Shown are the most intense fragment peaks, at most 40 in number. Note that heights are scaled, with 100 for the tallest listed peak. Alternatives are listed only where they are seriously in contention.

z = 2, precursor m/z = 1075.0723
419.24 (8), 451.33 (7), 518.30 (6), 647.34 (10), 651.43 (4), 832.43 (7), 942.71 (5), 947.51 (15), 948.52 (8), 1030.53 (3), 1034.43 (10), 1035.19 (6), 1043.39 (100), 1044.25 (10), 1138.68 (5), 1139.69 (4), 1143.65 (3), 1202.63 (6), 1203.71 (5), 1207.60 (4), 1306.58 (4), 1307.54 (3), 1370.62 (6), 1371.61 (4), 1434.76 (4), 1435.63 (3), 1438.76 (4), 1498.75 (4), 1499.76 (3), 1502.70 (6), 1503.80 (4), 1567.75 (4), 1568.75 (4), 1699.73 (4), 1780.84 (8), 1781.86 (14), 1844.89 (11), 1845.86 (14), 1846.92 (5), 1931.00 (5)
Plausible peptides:
* (+304.21)-NVEGQDM(+15.99)LYQSLK(+304.21) - 99%
Mods: an iTRAQ 8-plex tag on the N-terminus, oxidation on M7 and an iTRAQ 8-plex tag on K13; Mass error: -2.1 ppm; Bonds covered: 9 of 12; Measured neutral mass: 2148.130 Da; Order not shown by the fragments: G4-Q5, M7-L8, S11-L12
Assigned peaks:
451.33	y1
651.43	y3
942.71	y5
1202.63	y7
1502.70	y10
419.24	b1
518.30	b2
647.34	b3
832.43	b5
947.51	b6
1207.60	b8
1370.62	b9
1498.75	b10
1567.75	b11-H2O
1568.75	b11-NH3
948.52	b6+i
1203.71	y7+i
1371.61	b9+i
1499.76	b10+i
1503.80	y10+i

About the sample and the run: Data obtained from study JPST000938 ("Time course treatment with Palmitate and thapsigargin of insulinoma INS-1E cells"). The sample was taken from Rattus rattus. The protease here was trypsin. How were the spectra acquired? On LTQ Orbitrap Velos, using CID. Expect fragment mass errors of up to 0.5 m/z.